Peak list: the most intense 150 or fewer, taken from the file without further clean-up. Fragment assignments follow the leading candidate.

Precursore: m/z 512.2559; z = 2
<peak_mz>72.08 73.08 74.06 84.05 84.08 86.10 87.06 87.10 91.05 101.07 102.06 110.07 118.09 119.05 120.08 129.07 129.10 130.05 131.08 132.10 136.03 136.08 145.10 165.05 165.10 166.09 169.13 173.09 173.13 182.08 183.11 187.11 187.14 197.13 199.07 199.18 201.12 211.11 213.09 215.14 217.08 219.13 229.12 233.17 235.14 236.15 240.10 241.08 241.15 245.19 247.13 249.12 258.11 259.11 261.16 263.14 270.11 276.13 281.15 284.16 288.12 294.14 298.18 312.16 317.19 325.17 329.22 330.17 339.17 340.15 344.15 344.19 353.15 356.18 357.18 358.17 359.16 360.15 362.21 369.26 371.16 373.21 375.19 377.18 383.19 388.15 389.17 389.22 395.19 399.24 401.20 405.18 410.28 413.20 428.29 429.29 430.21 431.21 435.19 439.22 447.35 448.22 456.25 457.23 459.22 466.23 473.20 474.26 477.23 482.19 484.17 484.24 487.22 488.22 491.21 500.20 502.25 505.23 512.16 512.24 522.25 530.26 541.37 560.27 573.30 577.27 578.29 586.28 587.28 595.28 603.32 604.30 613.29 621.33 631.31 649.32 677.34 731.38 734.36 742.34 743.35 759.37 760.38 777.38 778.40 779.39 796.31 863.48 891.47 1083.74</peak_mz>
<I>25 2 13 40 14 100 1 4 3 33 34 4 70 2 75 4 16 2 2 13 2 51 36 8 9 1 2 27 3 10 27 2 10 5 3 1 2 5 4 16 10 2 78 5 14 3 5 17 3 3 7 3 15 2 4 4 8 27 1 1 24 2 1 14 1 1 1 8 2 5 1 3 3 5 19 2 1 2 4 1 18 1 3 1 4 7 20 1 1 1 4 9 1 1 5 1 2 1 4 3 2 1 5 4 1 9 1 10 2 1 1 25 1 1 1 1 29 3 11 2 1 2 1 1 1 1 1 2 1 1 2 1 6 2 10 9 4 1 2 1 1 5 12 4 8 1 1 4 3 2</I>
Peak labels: 118.09 y1 +V | 247.13 y2 +E | 375.19 y3 +Q | 173.09 b2 +TA | 288.12 b3 +D | 389.17 b4 +T | 502.25 b5 +L | 649.32 b6 +F | 777.38 b7 +Q | 229.12 y2-H2O | 357.18 y3-H2O | 505.23 y4-NH3 | 270.11 b3-H2O | 371.16 b4-H2O | 484.24 b5-H2O | 631.31 b6-H2O | 759.37 b7-H2O | 74.06 a1 | 145.10 a2 | 474.26 a5 | 621.33 a6 | 187.14 int TL-CO | 197.13 int TL-H2O | 199.07 int DT-H2O | 215.14 int TL | 217.08 int DT | 233.17 int LF-CO | 240.10 int QE-H2O | 258.11 int QE | 261.16 int LF | 276.13 int FQ | 312.16 int DTL-H2O | 330.17 int DTL | 362.21 int TLF | 389.22 int LFQ | 401.20 int ADTL | 405.18 int FQE | 84.05 imm E-H2O | 86.10 imm L/I | 101.07 imm Q | 102.06 imm E | 120.08 imm F | 87.10 imm L/I isotope
Peptide: TADTLFQEV
Reliability: confident, 99%
Alternative assignments: none
PTMs: none
Theoretical neutral mass: 1022.4920 Da
Cleavages seen: 7 of 8
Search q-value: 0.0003
Protein: Exocyst complex component 2 (EXOC2, Q96KP1)
Taxon: Homo sapiens

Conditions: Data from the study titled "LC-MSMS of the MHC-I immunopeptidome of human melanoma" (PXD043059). Species: Homo sapiens. Conditions of this sample: extract: MHC class I immunoprecipitated peptides. The analysis was done without digesting the sample with a protease. Instrument | orbitrap.